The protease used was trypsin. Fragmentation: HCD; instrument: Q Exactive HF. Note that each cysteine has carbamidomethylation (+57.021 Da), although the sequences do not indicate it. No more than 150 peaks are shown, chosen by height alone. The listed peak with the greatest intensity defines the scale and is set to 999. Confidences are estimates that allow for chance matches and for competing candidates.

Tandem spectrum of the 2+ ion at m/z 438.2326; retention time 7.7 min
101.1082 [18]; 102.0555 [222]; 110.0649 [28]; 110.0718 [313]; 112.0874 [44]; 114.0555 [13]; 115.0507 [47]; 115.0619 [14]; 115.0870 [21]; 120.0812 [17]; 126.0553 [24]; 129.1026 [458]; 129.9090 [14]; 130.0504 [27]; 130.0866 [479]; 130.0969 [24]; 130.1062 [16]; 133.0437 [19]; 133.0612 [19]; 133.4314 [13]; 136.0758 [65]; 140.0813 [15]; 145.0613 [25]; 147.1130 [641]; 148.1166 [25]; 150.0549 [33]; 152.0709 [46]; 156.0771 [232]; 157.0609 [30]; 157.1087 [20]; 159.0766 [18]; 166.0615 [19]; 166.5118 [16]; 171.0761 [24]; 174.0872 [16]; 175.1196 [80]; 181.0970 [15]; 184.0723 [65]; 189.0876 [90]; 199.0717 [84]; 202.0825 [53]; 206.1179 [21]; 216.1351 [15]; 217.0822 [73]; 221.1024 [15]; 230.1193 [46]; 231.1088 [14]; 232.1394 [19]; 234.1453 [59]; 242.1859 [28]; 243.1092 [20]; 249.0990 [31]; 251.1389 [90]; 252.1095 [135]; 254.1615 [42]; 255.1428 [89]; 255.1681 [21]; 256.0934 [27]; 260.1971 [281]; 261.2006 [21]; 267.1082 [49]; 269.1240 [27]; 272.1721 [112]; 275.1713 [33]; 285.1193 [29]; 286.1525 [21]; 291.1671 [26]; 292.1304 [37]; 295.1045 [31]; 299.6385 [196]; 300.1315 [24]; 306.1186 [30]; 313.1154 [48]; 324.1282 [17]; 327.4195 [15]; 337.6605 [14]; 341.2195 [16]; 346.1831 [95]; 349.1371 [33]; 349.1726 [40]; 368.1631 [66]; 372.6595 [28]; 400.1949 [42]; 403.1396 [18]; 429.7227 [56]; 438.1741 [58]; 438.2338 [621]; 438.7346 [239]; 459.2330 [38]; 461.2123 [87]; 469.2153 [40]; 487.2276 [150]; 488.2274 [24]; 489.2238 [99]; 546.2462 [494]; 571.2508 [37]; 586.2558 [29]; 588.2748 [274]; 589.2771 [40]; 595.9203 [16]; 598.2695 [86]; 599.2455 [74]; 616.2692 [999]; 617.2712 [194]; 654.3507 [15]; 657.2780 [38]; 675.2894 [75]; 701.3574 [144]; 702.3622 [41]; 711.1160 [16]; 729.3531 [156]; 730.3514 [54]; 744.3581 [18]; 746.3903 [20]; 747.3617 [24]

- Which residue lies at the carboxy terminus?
  Residue: lysine (K).

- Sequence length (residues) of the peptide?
  Number of residues: 7.

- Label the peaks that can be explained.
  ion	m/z
y1+	147.1130
y2+	260.1971
b2+	286.1525
b3+	400.1949
b4+	487.2276
b5+	616.2692
b6+	729.3531
y1-H2O+	129.1026
y1-NH3+	130.0866
y2-H2O+	242.1859
b2-NH3+	269.1240
b4-H2O+	469.2153
b5-NH3+	599.2455
a1+	102.0555
a4+	459.2330
a5+	588.2748
a6+	701.3574
precursor-NH3++	429.7227
precursor++	438.2338
int(NS-CO)	174.0872
int(NS-H2O)	184.0723
int(SE-CO)	189.0876
int(SE-H2O)	199.0717
int(NS)	202.0825
int(SE)	217.0822
imm K	101.1082
imm R-NH3	112.0874
y1+ M+1	148.1166
y2+ M+1	261.2006
precursor++ M+1	438.7346
b4+ M+1	488.2274
a5+ M+1	589.2771
b5+ M+1	617.2712
a6+ M+1	702.3622
b6+ M+1	730.3514

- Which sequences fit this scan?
  ERNSEIK (0.95)